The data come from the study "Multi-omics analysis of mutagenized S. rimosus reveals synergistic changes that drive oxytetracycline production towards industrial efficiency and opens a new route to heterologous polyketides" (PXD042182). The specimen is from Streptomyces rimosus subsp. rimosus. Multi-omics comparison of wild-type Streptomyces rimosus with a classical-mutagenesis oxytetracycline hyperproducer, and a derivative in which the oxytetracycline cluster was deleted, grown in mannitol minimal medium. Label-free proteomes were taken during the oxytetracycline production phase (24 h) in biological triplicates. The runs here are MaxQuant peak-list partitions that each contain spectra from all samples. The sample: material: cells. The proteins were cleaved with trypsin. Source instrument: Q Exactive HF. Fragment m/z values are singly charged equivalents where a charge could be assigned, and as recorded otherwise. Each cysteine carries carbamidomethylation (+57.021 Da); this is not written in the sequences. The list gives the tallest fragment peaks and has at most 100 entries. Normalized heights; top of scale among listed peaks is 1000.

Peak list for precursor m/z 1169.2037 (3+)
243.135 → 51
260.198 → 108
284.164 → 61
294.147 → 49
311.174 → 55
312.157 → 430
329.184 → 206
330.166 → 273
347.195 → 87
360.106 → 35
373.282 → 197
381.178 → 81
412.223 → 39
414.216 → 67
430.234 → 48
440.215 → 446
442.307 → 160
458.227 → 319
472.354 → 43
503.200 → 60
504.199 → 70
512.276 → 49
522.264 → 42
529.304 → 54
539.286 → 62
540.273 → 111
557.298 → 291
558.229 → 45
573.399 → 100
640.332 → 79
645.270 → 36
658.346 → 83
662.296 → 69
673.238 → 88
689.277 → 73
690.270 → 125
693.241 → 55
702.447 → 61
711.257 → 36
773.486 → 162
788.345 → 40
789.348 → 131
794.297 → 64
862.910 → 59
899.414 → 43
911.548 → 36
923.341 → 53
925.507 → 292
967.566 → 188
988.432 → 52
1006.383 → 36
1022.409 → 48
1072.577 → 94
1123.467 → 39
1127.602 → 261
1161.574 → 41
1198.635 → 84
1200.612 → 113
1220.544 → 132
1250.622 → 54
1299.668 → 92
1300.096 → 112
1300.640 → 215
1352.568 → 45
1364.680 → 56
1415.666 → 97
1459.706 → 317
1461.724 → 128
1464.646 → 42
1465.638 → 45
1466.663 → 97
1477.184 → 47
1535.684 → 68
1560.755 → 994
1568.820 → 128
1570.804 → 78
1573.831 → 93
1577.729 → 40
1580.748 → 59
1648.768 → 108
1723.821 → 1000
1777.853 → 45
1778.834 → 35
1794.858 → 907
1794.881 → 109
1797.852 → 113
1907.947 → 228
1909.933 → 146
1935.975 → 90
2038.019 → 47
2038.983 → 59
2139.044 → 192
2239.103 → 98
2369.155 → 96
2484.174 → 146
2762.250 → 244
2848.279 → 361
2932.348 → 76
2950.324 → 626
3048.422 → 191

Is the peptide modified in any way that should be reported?
None to report.

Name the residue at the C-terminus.
Lysine, symbol K.

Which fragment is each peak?
m/z 260.20: y2 +LK
m/z 373.28: y3 +L
m/z 472.35: y4 +V
m/z 573.40: y5 +T
m/z 702.45: y6 +E
m/z 773.49: y7 +A
m/z 967.57: y9 +GH
m/z 1127.60: y10 +C
m/z 1198.64: y11 +A
m/z 1299.67: y12 +T
m/z 1459.71: y13 +C
m/z 1560.76: y14 +T
m/z 1723.82: y15 +Y
m/z 1794.86: y16 +A
m/z 1907.95: y17 +L
m/z 2239.10: y20 +TTE
m/z 2848.28: y25
m/z 3048.42: y27 +VT
m/z 330.17: b3 +DLT
m/z 458.23: b4 +Q
m/z 557.30: b5 +V
m/z 658.35: b6 +T
m/z 1777.85: y16-17
m/z 1415.67: y25-18^2+
m/z 2932.35: y26-17
m/z 1466.66: y26-17^2+
m/z 312.16: b3-18
m/z 440.22: b4-18
m/z 539.29: b5-18
m/z 540.27: b5-17
m/z 640.33: b6-18
m/z 430.23: a4
m/z 529.30: a5
m/z 243.14: internal EL
m/z 311.17: internal TQV-18
m/z 329.18: internal TQV
m/z 360.11: internal DDE

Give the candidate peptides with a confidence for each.
DLTQVTSYDDETTELAYTCTACGHAETVLLK
Match confidence: 99%

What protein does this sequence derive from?
Lysine--tRNA ligase (lysS, A0ABY3Z3N2), residues 231 to 261.

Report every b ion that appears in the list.
b3, b4, b5 and b6.

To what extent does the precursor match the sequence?
The computed m/z is 1169.2044; the error is therefore -0.6 ppm.